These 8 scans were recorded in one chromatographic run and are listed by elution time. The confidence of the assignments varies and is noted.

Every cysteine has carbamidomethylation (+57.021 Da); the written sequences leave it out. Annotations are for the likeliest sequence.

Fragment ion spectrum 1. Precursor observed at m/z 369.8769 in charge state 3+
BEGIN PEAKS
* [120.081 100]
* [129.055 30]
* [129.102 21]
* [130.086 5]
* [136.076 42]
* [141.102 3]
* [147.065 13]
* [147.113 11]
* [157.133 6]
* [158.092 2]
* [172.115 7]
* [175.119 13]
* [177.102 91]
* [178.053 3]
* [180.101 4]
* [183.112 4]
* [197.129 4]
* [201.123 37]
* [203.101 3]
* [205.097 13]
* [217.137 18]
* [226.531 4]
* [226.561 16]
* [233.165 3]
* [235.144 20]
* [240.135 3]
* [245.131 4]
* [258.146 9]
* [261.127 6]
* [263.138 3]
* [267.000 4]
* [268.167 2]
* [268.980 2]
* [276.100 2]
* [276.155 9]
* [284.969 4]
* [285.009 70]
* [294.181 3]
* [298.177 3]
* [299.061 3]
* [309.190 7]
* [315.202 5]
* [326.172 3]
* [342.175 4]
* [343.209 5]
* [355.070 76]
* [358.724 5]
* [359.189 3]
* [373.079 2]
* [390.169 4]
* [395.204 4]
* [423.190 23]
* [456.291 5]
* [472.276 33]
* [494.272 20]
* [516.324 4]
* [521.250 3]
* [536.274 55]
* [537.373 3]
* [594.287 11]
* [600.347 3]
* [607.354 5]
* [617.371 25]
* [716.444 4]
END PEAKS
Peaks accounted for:
| m/z | ion |
|---|---|
| 136.076 | imm(Y) |
| 158.092 | y1-NH3 |
| 175.119 | y1 |
| 201.123 | a2 |
| 309.190 | y5++ |
| 358.724 | y6++ |
| 516.324 | y4 |
| 600.347 | y5-NH3 |
| 617.371 | y5 |
| 716.444 | y6 |
Assignment: DLYVTNVKR
How sure: 0.55

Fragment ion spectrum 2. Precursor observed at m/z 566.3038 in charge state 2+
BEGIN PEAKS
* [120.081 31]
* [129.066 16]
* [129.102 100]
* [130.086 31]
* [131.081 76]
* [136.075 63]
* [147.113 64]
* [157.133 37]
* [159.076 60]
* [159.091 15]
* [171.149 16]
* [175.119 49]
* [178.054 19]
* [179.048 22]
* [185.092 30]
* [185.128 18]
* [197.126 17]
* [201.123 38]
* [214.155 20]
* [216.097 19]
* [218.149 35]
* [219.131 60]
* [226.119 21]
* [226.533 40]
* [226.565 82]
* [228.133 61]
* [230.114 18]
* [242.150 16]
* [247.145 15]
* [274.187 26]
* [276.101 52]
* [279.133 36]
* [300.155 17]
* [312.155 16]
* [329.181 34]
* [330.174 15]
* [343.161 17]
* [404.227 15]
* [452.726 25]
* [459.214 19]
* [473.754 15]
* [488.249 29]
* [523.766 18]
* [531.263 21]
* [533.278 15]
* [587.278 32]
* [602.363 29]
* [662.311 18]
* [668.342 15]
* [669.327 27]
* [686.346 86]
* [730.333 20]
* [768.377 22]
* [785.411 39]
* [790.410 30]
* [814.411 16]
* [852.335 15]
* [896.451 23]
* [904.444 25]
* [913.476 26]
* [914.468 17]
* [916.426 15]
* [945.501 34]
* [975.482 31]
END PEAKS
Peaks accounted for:
| m/z | ion |
|---|---|
| 201.123 | y2-H2O |
| 216.097 | b2 |
| 219.131 | y2 |
| 329.181 | y3-H2O |
| 343.161 | internal DQV |
| 459.214 | b4 |
| 587.278 | b5 |
| 668.342 | b6-H2O |
| 669.327 | b6-NH3 |
| 686.346 | b6 |
| 768.377 | b7-NH3 |
| 785.411 | b7 |
| 896.451 | b8-NH3 |
| 913.476 | b8 |
Assignment: TNKDQVVQLS
How sure: 0.99
Elemental formula: C47H82N14O18
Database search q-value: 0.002
Protein match: DUF4438 domain-containing protein (CBS1_09880, A0AAE5XDD6)
Location: 15-24
Specificity: one end was not made by the enzyme
Order not fixed by the main ion series: T1-N2, K3-D4, L9-S10

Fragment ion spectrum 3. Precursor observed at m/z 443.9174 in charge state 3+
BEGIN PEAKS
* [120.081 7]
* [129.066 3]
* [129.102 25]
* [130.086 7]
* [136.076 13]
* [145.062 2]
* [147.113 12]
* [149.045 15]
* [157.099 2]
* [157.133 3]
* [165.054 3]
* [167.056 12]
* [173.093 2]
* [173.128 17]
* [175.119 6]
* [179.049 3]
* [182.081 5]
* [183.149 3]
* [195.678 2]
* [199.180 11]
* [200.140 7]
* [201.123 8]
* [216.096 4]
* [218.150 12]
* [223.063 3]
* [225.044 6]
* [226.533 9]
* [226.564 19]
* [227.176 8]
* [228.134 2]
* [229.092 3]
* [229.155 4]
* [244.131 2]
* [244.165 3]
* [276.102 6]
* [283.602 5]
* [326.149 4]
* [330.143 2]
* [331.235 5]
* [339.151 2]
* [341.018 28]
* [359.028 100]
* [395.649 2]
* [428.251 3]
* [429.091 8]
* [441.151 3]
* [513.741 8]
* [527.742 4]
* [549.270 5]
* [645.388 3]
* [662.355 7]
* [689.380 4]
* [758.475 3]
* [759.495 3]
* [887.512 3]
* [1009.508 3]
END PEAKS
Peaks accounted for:
| m/z | ion |
|---|---|
| 129.102 | y1-H2O |
| 130.086 | y1-NH3 |
| 147.113 | y1 |
| 200.140 | y2-H2O |
| 201.123 | y2-NH3 |
| 216.096 | b2 |
| 218.150 | y2 |
| 330.143 | b3 |
| 331.235 | y3 |
| 645.388 | y6 |
| 758.475 | y7 |
| 887.512 | y8 |
Assignment: TNNIEIADKIAK
How sure: 0.90
Elemental formula: C57H100N16O20
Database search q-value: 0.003
Protein match: glutamate formimidoyltransferase (ftcD, A0ABX5QQN5)
Location: 190-201
Specificity: one end was not made by the enzyme
Order not fixed by the main ion series: T1-N2, A7-K9

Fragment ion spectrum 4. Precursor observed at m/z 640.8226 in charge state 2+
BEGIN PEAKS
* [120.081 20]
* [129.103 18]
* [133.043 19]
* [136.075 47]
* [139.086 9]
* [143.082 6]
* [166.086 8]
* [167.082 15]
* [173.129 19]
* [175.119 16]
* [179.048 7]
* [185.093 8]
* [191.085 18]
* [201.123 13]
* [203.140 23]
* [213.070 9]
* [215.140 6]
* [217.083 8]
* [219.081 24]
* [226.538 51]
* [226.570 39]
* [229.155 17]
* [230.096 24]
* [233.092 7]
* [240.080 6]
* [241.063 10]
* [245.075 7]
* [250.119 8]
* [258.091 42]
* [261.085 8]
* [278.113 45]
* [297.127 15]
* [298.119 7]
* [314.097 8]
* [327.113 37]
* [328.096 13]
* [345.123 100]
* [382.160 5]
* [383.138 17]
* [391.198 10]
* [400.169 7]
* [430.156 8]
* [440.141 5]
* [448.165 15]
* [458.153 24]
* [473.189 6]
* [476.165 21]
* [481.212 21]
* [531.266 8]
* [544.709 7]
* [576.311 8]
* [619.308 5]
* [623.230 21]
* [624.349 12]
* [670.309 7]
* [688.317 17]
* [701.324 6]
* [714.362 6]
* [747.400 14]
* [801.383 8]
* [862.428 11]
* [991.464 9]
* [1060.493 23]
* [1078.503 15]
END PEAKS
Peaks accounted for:
| m/z | ion |
|---|---|
| 136.075 | imm(Y) |
| 203.140 | y2 |
| 250.119 | a2 |
| 261.085 | b2-NH3 |
| 278.113 | b2 |
| 391.198 | b3 |
| 473.189 | internal EVDE |
| 747.400 | b6 |
| 862.428 | b7 |
| 991.464 | b8 |
| 1060.493 | b9-H2O |
| 1078.503 | b9 |
Assignment: YNIKEVDESLA
How sure: 0.99
Elemental formula: C56H89N13O21
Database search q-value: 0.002
Protein match: Chemotaxis protein CheA (CBS1_00375, A0ABX5QPM3)
Location: 333-343
Specificity: one end was not made by the enzyme
Order not fixed by the main ion series: Y1-N2, K4-V6, L10-A11

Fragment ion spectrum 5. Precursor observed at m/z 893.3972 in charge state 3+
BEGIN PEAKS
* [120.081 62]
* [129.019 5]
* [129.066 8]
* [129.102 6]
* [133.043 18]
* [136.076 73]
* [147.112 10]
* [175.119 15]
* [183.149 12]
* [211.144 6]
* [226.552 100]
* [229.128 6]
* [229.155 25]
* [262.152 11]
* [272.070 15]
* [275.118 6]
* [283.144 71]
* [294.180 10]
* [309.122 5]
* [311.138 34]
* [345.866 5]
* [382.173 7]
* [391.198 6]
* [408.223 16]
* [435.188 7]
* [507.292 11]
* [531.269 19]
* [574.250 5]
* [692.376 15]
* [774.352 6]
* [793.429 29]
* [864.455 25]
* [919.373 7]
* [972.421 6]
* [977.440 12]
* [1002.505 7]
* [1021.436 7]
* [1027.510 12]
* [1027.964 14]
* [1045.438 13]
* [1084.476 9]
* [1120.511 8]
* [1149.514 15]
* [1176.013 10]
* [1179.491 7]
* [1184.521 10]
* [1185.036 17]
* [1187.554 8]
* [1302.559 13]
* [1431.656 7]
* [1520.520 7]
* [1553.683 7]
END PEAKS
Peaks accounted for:
| m/z | ion |
|---|---|
| 120.081 | imm(F) |
| 129.102 | y1-H2O |
| 133.043 | imm(C(cam)) |
| 136.076 | imm(Y) |
| 147.112 | y1 |
| 283.144 | a2 |
| 294.180 | y2 |
| 311.138 | b2 |
| 382.173 | b3 |
| 391.198 | y3-NH3 |
| 408.223 | y3 |
| 507.292 | y4 |
| 692.376 | y6 |
| 793.429 | y7 |
| 864.455 | y8 |
| 977.440 | y17++ |
| 1027.510 | y9 |
| 1027.964 | y18++ |
| 1176.013 | y21-NH3++ |
| 1184.521 | y21++ |
| 1187.554 | y10 |
| 1302.559 | y11 |
Assignment: FYANQTTNSVVEDCYATGQVNFK, carrying a sodium ion in place of a proton (+21.982 Da) at an undetermined site
How sure: 0.90
Protein match: GLUG domain-containing protein (CBS1_07545, A0ABX5QT97)
Location: 605-627

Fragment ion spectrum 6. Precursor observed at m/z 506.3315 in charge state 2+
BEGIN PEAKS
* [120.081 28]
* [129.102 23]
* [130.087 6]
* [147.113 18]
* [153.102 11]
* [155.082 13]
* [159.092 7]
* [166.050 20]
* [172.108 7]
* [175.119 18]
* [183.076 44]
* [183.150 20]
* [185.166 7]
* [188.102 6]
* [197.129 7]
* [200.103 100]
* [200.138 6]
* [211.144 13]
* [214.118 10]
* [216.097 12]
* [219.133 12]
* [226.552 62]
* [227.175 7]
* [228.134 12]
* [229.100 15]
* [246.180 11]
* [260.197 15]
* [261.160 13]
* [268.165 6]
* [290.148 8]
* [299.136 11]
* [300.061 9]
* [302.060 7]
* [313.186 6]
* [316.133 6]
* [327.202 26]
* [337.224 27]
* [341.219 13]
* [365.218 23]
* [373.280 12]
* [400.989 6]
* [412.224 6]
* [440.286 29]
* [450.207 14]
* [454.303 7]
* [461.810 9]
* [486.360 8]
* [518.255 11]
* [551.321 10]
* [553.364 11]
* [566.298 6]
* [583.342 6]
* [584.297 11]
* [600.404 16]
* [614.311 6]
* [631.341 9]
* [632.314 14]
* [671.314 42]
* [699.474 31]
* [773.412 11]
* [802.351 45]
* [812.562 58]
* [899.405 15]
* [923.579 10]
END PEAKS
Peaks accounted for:
| m/z | ion |
|---|---|
| 129.102 | y1-H2O |
| 130.087 | y1-NH3 |
| 147.113 | y1 |
| 172.108 | a2 |
| 183.076 | b2-NH3 |
| 200.103 | b2 |
| 260.197 | y2 |
| 313.186 | b3 |
| 327.202 | internal IVN |
| 341.219 | internal QIV |
| 373.280 | y3 |
| 440.286 | internal IVNL |
| 454.303 | internal NLLL |
| 486.360 | y4 |
| 600.404 | y5 |
| 699.474 | y6 |
| 812.562 | y7 |
Assignment: AQIVNLLLK
How sure: 0.99
Elemental formula: C47H86N12O12
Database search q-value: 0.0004
Protein match: Dipeptide ABC transporter ATP-binding protein (CBS1_06670, A0ABX5QSE5)
Location: 196-204
Specificity: one end was not made by the enzyme
Order not fixed by the main ion series: A1-Q2

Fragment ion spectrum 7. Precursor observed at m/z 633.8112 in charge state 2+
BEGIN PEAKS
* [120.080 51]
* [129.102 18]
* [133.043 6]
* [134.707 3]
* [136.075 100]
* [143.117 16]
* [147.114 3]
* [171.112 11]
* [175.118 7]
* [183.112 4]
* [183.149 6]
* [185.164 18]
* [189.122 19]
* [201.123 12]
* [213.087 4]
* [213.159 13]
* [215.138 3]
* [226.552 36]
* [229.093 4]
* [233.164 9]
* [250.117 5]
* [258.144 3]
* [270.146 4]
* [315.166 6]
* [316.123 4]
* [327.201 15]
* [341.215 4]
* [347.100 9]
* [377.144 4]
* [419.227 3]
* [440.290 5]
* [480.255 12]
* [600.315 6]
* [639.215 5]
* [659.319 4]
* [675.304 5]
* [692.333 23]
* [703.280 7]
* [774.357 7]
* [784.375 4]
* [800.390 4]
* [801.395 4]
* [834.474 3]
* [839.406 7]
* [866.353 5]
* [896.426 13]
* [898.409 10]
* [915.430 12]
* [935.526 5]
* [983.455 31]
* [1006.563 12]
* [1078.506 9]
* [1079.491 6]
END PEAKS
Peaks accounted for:
| m/z | ion |
|---|---|
| 133.043 | imm(C(cam)) |
| 136.075 | imm(Y) |
| 171.112 | y2-H2O |
| 185.164 | a2 |
| 189.122 | y2 |
| 213.159 | b2 |
| 316.123 | internal SNN |
| 327.201 | b3 |
| 341.215 | internal LNL |
| 440.290 | b4 |
| 600.315 | b5 |
| 784.375 | b7-NH3 |
| 801.395 | b7 |
| 898.409 | b8-NH3 |
| 915.430 | b8 |
| 1078.506 | b9 |
Assignment: VLNLCSNNYLG
How sure: 0.99
Elemental formula: C54H87N15O18S
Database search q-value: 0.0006
Protein match: 8-amino-7-ketopelargonate synthase (CBS1_05690, A0ABX5QS44)
Location: 41-51
Specificity: one end was not made by the enzyme
Order not fixed by the main ion series: V1-L2, S6-N7, L10-G11

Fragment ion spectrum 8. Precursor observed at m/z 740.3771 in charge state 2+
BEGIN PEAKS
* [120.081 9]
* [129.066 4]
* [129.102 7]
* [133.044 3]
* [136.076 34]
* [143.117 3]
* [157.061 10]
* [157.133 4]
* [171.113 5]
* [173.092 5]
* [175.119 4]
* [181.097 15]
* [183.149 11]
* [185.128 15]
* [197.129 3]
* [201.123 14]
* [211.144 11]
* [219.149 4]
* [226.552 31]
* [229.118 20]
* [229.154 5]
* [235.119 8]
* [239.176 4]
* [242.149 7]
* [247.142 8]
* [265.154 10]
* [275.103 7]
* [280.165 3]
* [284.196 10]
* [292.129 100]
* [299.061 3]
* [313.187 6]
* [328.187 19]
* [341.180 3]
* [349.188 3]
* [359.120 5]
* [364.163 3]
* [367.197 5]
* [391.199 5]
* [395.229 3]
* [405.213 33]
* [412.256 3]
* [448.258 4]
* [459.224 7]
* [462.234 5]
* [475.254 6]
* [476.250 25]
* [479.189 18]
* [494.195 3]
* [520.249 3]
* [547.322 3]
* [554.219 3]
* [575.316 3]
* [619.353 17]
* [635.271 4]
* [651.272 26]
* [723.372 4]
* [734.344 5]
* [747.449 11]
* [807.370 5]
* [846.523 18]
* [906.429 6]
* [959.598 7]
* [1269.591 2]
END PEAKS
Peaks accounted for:
| m/z | ion |
|---|---|
| 120.081 | imm(F) |
| 173.092 | y2 |
| 201.123 | a2 |
| 229.118 | b2 |
| 328.187 | b3 |
| 475.254 | b4 |
| 554.219 | y5 |
| 651.272 | y6 |
| 807.370 | y8 |
| 906.429 | y9 |
Assignment: DIVFVVGVPHEDPG
How sure: 0.99
Elemental formula: C68H102N16O21
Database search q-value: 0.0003
Protein match: DUF3798 domain-containing protein (CBS1_05965, A0ABX5QSL4)
Location: 107-120
Specificity: one end was not made by the enzyme
Order not fixed by the main ion series: D1-I2, G7-V8, H10-D12, P13-G14

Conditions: Species of origin: Fervidobacterium changbaicum. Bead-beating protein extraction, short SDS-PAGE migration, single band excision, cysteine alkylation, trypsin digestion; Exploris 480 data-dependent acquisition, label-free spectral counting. Sample details: strain: CBS-1; genome: CP026721. The enzyme used for digestion was trypsin. Mass spectrometer: Orbitrap Exploris 480.